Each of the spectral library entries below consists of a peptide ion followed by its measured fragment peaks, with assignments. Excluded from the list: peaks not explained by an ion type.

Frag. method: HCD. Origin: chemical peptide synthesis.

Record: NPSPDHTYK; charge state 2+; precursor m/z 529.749
```
[129.102,4] [y1-H2O]
[130.086,1] [y1-NH3]
[136.076,1] [immonium Y]
[147.113,5] [y1]
[157.097,4] [int. PS-CO]
[184.108,9] [a2]
[185.092,7] [int. PS]
[195.076,9] [b2-NH3]
[212.103,38] [b2]
[281.124,3] [b3-H2O]
[282.108,9] [b3-NH3]
[299.135,11] [b3]
[310.176,4] [y2]
[380.685,7] [y6^2+]
[411.221,3] [y3]
[415.195,14] [y7-H2O^2+]
[424.200,39] [y7^2+]
[448.186,1] [b8-NH3^2+]
[451.192,2] [int. PDHT]
[463.723,9] [y8-H2O^2+]
[472.727,74] [y8^2+]
[511.214,2] [b5]
[520.743,42] [parent-H2O^2+]
[521.237,100] [parent-NH3^2+]
[548.283,9] [y4]
[614.258,2] [int. PDHTY]
[648.274,1] [b6]
[663.304,3] [y5]
[742.352,5] [y6-H2O]
[749.318,2] [b7]
[760.362,70] [y6]
[829.384,3] [y7-H2O]
[847.393,26] [y7]
[894.368,2] [b8-H2O]
[895.352,1] [b8-NH3]
[912.378,3] [b8]
[944.443,4] [y8]
```
Certainty: 99%